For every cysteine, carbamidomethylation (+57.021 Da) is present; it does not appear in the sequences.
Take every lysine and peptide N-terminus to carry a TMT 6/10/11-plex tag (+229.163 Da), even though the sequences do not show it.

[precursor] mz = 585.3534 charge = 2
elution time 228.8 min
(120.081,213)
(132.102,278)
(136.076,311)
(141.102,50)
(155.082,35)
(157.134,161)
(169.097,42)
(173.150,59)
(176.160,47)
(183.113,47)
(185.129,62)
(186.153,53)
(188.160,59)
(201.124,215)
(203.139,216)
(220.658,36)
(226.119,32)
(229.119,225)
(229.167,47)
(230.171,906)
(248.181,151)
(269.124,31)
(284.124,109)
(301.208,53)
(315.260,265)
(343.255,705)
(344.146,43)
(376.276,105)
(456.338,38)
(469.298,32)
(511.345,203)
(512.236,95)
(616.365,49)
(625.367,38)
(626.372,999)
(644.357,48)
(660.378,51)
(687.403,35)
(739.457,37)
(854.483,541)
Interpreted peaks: y1 +L 132.102 | y2 +A 203.139 | b1 +L 343.255 | b3 +PA 511.345 | b4 +D 626.372 | b5 +L 739.457 | b6 +D 854.483 | y2-H2O 185.129 | a1 315.260 | int(PA-CO) 141.102 | int(PA) 169.097 | int(DL-CO) 201.124 | int(DL) 229.119 | int(PAD) 284.124 | int(DLD) 344.146 | int(PADLD) 512.236 | whole tag 230.171
Potential peptides:
1) LPADLDLAL (prob. 99%)
Mods: only the fixed ones | Monoisotopic mass: 1168.6906 Da | Mass error: +1.4 ppm | Matched intensity: 74% | Backbone bonds with an ion: 7 of 8 | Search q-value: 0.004 | Protein match: Acetyl-CoA carboxylase (ACC-2, R1DJU8) | Observed mass: 1168.692 Da

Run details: The material is from Emiliania huxleyi. Proteolytic enzyme: trypsin. How were the spectra acquired? On Q Exactive HF, using HCD.